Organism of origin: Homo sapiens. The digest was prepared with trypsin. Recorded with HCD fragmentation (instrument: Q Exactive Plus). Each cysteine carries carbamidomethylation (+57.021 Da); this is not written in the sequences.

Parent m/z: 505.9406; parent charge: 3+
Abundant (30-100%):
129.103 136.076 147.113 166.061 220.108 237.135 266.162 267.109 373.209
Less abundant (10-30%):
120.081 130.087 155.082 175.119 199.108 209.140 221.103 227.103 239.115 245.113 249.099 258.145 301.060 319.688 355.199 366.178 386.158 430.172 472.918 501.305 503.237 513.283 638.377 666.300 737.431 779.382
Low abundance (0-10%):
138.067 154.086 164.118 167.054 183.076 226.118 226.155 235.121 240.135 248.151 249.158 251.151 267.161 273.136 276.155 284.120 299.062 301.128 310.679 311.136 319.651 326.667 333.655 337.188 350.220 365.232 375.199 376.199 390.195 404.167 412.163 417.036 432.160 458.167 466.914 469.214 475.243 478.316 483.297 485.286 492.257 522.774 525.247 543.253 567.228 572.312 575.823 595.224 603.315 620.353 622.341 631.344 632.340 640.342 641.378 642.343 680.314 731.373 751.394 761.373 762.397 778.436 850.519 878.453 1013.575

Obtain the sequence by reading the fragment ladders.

The precursor sits at m/z 505.9406 with charge 3+, so the neutral mass is 1514.800 Da.

y series, C-terminal end first, starting from the mass of water plus a proton (19.018):
y1 147.113: +128.095 = K
y2 276.155: +129.042 = E
y3 373.209: +97.054 = P
y4 501.305: +128.096 = K
y6 737.431: +236.126 = a gap that fits H + V (order open)
y7 850.519: +113.088 = L/I
y8 1013.575: +163.056 = Y
How far from the last y ion to MH+? 502.23 = a stretch that the mass alone does not identify

b-ion ladder, read starting at the N-terminus, from a single proton (1.007):
b2 237.135: +236.128 = a gap that fits H + V (order open)
b3 366.178: +129.043 = E
b4 503.237: +137.059 = H
b5 666.300: +163.063 = Y
b6 779.382: +113.082 = L/I
b7 878.453: +99.071 = V

The complement of y 501.305 lies 137.06 from b 878.453: H

From these steps alone: <236.128>EHYLVHKPEK. L is written for L/I.

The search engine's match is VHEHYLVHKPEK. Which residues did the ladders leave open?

Gap 236.128 -> VH (236.127)
Peptide mass: 1514.799 Da (calculated).

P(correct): 0.99
Peak labels: y1-H2O = 129.103, b2 = 237.135, y3 = 373.209, imm. Y = 136.076, y1 = 147.113, y1-NH3 = 130.087, y4 = 501.305, b4 = 503.237, a2 = 209.140, b6 = 779.382, b5 = 666.300, b3 = 366.178, int(HEH-H2O) = 386.158, y3-H2O = 355.199, int(EHY) = 430.172, y11+++ = 472.918, y6 = 737.431, y2-H2O = 258.145, y5++ = 319.688, int(HYLV) = 513.283, a4 = 475.243, int(VHK) = 365.232, int(HEHY) = 567.228, int(LVH) = 350.220, y2 = 276.155, int(HEH) = 404.167, int(LVHK) = 478.316, y7 = 850.519, b5++ = 333.655, y5-H2O++ = 310.679, b6++ = 390.195, int(EHY-H2O) = 412.163, y4-H2O = 483.297, int(EHYL) = 543.253, y8 = 1013.575, y9++ = 575.823, b7 = 878.453, a6 = 751.394, b6-H2O = 761.373, b9++ = 572.312, int(HKPE) = 492.257, y10-H2O++ = 631.344, y5-H2O = 620.353, y10++ = 640.342